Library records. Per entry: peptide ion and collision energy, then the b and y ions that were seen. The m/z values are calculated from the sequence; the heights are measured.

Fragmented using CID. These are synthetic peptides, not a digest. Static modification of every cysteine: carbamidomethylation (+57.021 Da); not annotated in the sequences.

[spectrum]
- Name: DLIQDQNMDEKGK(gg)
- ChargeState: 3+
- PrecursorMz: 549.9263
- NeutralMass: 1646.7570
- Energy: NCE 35
#Ion m/z | int [%] | Ion
229.118 | 24 | b(2)
261.156 | 2 | y(1)
318.177 | 3 | y(2)
342.202 | 17 | b(3)
345.674 | 5 | y(5) 2+
411.195 | 4 | y(6) 2+
446.272 | 3 | y(3)
468.216 | 8 | y(7) 2+
470.261 | 4 | b(4)
532.245 | 23 | y(8) 2+
575.315 | 6 | y(4)
585.288 | 3 | b(5)
589.759 | 26 | y(9) 2+
653.788 | 100 | y(10) 2+
665.801 | 17 | b(11) 2+
690.342 | 15 | y(5)
694.312 | 5 | b(12) 2+
710.330 | 82 | y(11) 2+
713.346 | 3 | b(6)
766.872 | 9 | y(12) 2+
821.382 | 2 | y(6)
827.389 | 6 | b(7)

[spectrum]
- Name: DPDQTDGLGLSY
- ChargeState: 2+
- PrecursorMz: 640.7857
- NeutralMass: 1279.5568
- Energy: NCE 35
#Ion m/z | int [%] | Ion
182.081 | 4 | y(1)
213.087 | 1 | b(2)
269.113 | 42 | y(2)
328.114 | 2 | b(3)
382.197 | 4 | y(3)
439.219 | 20 | y(4)
456.173 | 7 | b(4)
552.303 | 7 | y(5)
557.220 | 9 | b(5)
609.324 | 15 | y(6)
672.247 | 10 | b(6)
724.351 | 8 | y(7)
729.269 | 3 | b(7)
825.399 | 8 | y(8)
842.353 | 36 | b(8)
899.374 | 15 | b(9)
953.457 | 3 | y(9)
1012.458 | 100 | b(10)
1068.484 | 3 | y(10)
1099.490 | 40 | b(11)

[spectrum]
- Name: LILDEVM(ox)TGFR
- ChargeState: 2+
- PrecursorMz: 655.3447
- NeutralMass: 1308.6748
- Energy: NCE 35
#Ion m/z | int [%] | Ion
227.175 | 10 | b(2)
322.187 | 4 | y(2)
340.259 | 4 | b(3)
379.209 | 7 | y(3)
428.205 | 2 | y(7) 2+
455.286 | 5 | b(4)
480.257 | 13 | y(4)
542.261 | 45 | y(9) 2+
584.329 | 9 | b(5)
598.803 | 5 | y(10) 2+
627.292 | 100 | y(5)
683.397 | 5 | b(6)
726.360 | 17 | y(6)
830.433 | 6 | b(7)
855.403 | 12 | y(7)
931.480 | 4 | b(8)
970.430 | 32 | y(8)
988.502 | 3 | b(9)
1083.514 | 50 | y(9)
1135.570 | 2 | b(10)